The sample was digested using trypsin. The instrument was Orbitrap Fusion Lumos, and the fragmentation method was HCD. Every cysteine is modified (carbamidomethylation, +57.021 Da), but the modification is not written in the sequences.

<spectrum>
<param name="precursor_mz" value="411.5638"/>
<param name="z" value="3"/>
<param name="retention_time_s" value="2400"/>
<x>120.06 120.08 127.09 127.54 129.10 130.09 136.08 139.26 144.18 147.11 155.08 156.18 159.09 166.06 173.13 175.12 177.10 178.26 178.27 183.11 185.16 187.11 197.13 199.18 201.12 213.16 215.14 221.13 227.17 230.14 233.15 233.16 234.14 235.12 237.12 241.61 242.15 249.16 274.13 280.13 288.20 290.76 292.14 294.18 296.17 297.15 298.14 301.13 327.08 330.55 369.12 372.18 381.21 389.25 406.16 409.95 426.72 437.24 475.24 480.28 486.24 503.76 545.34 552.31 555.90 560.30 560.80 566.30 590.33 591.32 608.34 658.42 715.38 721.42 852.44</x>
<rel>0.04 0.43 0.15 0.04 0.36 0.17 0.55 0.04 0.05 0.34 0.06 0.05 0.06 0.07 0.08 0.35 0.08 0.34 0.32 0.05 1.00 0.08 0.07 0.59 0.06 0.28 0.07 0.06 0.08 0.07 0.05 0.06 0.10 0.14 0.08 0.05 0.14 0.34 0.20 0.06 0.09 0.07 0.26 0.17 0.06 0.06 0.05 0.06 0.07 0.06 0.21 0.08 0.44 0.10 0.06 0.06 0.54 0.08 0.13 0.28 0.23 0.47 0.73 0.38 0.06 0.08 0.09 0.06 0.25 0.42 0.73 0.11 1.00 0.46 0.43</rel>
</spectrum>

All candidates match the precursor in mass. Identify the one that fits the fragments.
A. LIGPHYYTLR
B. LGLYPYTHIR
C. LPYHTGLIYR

LIGPHYYTLR, choice A. Per candidate, the matched b and y ions number 11 for A, 4 for B and 2 for C.

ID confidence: 99%
Peak assignments: {"y1 +R": 175.12, "y2 +L": 288.20, "y3 +T": 389.25, "y4 +Y": 552.31, "y5 +Y": 715.38, "y6 +H": 852.44, "y6++": 426.72, "y7++ +P": 475.24, "y8++ +G": 503.76, "y9++ +I": 560.30, "b2 +LI": 227.17, "a2": 199.18, "int(GPH)": 292.14, "imm Y": 136.08, "y9++ isotope": 560.80}
Looks chimeric with: VLQVSFK, charge 2, m/z 410.75; its peaks: y1 147.11, b2 213.16, y2 294.18, y3 381.21, y4 480.28, y5 608.34, y6 721.42